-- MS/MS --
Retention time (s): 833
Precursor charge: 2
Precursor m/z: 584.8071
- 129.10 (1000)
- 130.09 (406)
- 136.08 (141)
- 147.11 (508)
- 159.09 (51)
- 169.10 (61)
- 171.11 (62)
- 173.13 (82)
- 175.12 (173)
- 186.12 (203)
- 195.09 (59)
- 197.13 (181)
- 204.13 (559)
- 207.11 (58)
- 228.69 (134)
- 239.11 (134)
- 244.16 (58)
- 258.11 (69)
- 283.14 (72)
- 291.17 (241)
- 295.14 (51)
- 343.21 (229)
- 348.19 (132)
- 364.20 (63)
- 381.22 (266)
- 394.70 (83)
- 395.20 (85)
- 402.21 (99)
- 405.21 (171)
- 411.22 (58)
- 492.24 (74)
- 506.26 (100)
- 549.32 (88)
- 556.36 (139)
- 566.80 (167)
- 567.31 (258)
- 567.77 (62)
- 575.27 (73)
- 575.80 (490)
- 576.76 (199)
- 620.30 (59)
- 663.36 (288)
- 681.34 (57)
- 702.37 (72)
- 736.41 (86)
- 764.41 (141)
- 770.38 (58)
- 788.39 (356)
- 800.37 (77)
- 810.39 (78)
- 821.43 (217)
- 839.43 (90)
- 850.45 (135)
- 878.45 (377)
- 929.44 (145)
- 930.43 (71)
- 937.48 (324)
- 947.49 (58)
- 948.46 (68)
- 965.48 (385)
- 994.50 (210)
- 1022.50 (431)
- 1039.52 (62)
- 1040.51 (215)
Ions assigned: 147.11 (y1 +K), 204.13 (y2 +G), 291.17 (y3 +S), 348.19 (y4 +G), 405.21 (y5 +G), 506.26 (y6 +T), 620.30 (y7 +N), 788.39 (y9 +PA), 394.70 (y9^2+), 381.22 (b3 +(-17.03)-QIR), 549.32 (b5 +PA), 663.36 (b6 +N), 764.41 (b7 +T), 821.43 (b8 +G), 411.22 (b8^2+), 878.45 (b9 +G), 965.48 (b10 +S), 1022.50 (b11 +G), 129.10 (y1-H2O), 130.09 (y1-NH3), 186.12 (y2-H2O), 770.38 (y9-H2O), 207.11 (b2-H2O), 364.20 (b3-NH3), 402.21 (b8-H2O^2+), 948.46 (b10-NH3), 197.13 (a2), 736.41 (a7), 850.45 (a9), 937.48 (a10), 994.50 (a11), 575.80 (p-H2O^2+), 169.10 (internal-PA), 283.14 (internal-PAN), 395.20 (y9^2+ isotope)
Peptide: (-17.03)-QIRPANTGGSGK
Reliability: firm
PTMs: cyclisation to pyroglutamate on the N-terminus
Calculated monoisotopic mass: 1167.5996 Da
Precursor error: +0.0 ppm
Explained intensity: 72%
Bond coverage: 8 of 11
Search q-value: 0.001
Observed mass: 1167.600 Da
Residues the ladder does not order: Q1-R3, P4-A5

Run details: The protease here was trypsin. Fragmentation by HCD; spectra measured on Q Exactive HF.